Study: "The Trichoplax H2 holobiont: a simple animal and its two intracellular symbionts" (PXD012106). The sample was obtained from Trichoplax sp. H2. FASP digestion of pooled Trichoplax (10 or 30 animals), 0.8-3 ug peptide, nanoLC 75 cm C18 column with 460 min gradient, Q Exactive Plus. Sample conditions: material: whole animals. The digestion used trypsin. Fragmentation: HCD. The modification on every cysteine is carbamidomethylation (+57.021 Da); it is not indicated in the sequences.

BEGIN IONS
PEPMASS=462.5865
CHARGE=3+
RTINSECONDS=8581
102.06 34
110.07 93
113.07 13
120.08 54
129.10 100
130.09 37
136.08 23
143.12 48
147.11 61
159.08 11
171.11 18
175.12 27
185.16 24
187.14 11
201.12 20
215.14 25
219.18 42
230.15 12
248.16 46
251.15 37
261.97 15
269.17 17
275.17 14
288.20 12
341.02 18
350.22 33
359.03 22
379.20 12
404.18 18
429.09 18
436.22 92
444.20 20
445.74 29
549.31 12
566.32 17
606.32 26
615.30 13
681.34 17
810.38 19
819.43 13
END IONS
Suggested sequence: VLHITDTGIGMTK
Assignment confidence: 0.99
Formula: C60H104N16O19S
Theoretical neutral mass: 1384.7384 Da
Precursor error: -0.6 ppm
Intensity explained: 48%
Bonds covered: 7 of 12
Protein: Histidine kinase/HSP90-like ATPase domain-containing protein (TRIADDRAFT_64388, B3SC78)
Protein positions: 128-140
Observed mass: 1384.738 Da
Fragment matches: 129.10: y1-H2O, 110.07: immonium H, 436.22: y4, 147.11: y1, 248.16: y2, 130.09: y1-NH3, 350.22: b3, 606.32: y6, 185.16: a2, 819.43: b8-H2O, 379.20: y3, 230.15: y2-H2O, 549.31: y5